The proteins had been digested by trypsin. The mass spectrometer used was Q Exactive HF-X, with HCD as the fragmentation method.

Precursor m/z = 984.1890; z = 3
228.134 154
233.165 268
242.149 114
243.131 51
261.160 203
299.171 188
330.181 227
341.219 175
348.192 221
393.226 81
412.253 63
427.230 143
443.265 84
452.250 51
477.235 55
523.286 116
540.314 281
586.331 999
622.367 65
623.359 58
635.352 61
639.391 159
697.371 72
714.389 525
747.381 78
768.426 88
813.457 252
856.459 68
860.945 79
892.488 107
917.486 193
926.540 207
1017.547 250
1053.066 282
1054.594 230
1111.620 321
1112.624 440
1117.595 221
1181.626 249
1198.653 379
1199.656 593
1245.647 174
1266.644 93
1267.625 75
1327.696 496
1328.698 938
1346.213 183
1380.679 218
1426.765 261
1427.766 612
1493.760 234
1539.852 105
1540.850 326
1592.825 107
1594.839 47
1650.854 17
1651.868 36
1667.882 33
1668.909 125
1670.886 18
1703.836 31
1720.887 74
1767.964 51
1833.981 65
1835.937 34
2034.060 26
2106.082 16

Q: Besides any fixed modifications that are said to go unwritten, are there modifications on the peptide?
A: No.

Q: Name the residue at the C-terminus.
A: R = arginine.

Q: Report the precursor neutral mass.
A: Using (m/z − 1.00728) × 3, the mass is 2949.545 Da.

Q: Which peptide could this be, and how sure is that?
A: LFSLEQQASILQVLNTASDKELEAFR [0.99]

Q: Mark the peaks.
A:
ion	m/z
a2+	233.165
b2+	261.160
b3-H2O+	330.181
internal LQV	341.219
b3+	348.192
y3+	393.226
b4-H2O+	443.265
internal FSLE	477.235
y5+	635.352
y13++	747.381
y15++	860.945
y7+	892.488
y18++	1017.547
y19++	1053.066
b10+	1117.595
y22++	1245.647
y11+	1266.644
y12+	1380.679
y13+	1493.760
y14+	1592.825
b15-NH3+	1667.882
y15+	1720.887
b16-H2O+	1767.964
y16+	1833.981
y18+	2034.060

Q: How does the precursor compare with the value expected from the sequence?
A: Calculated m/z 984.1889 implies an error of +0.1 ppm.

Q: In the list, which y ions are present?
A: y3, y5, y7, y11, y12, y13, y14, y15, y16, y18, y19 and y22.

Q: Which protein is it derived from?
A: Transcription elongation factor, mitochondrial (Tefm, Q5SSK3), residues 67 to 92.